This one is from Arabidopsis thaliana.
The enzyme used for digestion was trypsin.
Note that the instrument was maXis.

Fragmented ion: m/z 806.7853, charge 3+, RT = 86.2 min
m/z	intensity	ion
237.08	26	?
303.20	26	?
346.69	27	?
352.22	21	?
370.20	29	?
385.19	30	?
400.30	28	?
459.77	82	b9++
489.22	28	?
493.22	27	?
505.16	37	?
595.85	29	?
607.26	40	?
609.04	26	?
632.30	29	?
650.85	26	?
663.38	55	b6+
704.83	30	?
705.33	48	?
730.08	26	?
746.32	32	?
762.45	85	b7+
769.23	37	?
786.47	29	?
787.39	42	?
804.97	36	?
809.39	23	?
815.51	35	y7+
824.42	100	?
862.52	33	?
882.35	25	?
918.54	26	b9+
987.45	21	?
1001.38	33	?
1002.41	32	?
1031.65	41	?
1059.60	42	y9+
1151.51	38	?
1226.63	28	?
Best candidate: HIIEGIVVGLDNVDEVIELITK (0.60)
Precursor neutral mass: 2417.334 Da